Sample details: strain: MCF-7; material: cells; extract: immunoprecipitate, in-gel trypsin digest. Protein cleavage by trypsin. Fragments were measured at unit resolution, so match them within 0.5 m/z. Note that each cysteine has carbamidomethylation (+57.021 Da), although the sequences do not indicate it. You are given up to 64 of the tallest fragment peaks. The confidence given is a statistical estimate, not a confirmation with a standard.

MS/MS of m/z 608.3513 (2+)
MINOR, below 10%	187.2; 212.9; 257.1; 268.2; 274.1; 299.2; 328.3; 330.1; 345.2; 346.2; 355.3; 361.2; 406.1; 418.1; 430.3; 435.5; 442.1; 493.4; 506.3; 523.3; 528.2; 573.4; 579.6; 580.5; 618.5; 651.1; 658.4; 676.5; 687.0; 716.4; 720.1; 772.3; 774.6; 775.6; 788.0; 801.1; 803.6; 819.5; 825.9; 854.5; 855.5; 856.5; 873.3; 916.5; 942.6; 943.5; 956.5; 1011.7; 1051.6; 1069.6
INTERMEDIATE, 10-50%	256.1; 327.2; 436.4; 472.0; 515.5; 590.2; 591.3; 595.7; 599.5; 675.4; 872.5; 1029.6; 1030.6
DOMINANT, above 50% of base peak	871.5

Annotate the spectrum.
y3-H2O 327.2
y3 345.2
y5-H2O 523.3
b5 528.2
prec-H2O 2+ 599.5
b6 675.4
b6 M+1 676.5
y8-NH3 855.5
b8 871.5
y8 872.5
y8 M+1 873.3

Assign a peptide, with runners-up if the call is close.
LVMALM[Oxidation]PVGLR [95%]

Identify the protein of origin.
Sodium/glucose cotransporter 4 (SLC5A9, Q2M3M2), residues 373 to 383.